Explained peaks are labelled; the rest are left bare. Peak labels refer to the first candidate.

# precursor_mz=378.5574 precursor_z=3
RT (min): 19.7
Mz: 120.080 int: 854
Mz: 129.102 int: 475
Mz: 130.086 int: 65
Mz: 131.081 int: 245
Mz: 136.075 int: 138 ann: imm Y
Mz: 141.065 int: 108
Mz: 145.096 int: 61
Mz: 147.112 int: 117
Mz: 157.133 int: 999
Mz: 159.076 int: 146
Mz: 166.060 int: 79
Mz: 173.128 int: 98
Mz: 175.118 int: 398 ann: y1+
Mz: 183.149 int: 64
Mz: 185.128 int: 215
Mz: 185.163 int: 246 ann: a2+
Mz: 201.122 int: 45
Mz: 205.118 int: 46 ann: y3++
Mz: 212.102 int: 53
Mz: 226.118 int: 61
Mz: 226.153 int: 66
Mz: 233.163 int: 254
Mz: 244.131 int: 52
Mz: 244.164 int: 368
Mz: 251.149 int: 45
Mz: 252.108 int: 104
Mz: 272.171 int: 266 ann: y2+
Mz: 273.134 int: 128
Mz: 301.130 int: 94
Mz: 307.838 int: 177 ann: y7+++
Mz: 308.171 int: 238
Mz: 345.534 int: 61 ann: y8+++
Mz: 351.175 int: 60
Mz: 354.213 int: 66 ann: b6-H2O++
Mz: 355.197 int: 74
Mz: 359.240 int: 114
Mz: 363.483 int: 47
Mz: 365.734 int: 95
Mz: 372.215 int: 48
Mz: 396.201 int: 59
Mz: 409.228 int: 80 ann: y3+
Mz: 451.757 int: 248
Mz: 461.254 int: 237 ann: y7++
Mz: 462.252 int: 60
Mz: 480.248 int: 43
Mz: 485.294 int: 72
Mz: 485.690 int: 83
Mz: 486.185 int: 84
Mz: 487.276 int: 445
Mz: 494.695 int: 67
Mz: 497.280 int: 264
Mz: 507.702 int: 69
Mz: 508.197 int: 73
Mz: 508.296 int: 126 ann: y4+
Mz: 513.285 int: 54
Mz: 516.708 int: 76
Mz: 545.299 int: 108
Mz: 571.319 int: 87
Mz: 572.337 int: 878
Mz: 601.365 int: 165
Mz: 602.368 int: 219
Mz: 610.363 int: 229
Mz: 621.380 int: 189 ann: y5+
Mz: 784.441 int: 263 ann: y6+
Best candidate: VIHYLVHPR (confidence 99%)
Calculated monoisotopic mass: 1132.6505 Da
Intensity explained: 21%
Bonds covered: 8 of 8
From protein: Pumilio domain-containing protein 12 (puf-12, Q09622)
Protein positions: 552-560
Order not shown by the fragments: none

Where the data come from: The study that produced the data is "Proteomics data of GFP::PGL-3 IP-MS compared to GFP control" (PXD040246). In terms of species, the sample is from Caenorhabditis elegans. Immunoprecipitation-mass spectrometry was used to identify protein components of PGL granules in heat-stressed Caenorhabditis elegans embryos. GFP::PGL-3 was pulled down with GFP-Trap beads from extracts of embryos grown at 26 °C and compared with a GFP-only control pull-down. Peptides were generated by digestion with trypsin. Setup: Orbitrap Exploris 480, HCD.